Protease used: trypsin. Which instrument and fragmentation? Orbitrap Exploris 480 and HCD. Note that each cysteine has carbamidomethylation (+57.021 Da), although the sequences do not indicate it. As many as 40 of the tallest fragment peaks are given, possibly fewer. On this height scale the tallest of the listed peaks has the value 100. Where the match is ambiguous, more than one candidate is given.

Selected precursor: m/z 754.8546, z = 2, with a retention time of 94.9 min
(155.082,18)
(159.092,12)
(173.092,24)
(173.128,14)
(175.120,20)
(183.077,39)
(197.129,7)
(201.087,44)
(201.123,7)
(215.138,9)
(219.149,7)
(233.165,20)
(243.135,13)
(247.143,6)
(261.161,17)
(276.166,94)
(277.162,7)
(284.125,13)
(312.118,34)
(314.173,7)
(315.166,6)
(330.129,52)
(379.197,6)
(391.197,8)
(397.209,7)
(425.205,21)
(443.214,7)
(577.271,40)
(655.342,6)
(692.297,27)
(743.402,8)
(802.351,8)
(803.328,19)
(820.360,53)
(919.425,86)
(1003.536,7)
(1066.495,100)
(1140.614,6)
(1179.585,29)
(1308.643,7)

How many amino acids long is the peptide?
12 residues in total.

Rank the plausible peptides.
EAELFVQDWDTR [99%]

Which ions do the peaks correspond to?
[(159.092, "immonium W"), (173.092, "a2"), (175.120, "y1"), (183.077, "b2-H2O"), (201.087, "b2"), (215.138, "int EL-CO"), (219.149, "int FV-CO"), (233.165, "int LF-CO"), (243.135, "int EL"), (247.143, "int FV"), (261.161, "int LF"), (276.166, "y2"), (312.118, "b3-H2O"), (314.173, "int AEL"), (330.129, "b3"), (391.197, "y3"), (425.205, "b4-H2O"), (443.214, "b4"), (577.271, "y4"), (692.297, "y5"), (802.351, "y6-H2O"), (803.328, "y6-NH3"), (820.360, "y6"), (919.425, "y7"), (1066.495, "y8"), (1179.585, "y9")]

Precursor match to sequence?
The calculated m/z comes out at 754.8544, for an error of +0.2 ppm.

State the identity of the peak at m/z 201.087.
Ion b2 is the peak at m/z 201.087: the first 2 residues (EA), charge 1+.

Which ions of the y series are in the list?
y1, y2, y3, y4, y5, y6, y7, y8 and y9.

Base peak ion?
The peak at m/z 1066.495 comes from y8, that is, the last 8 residues (FVQDWDTR), charge 1+.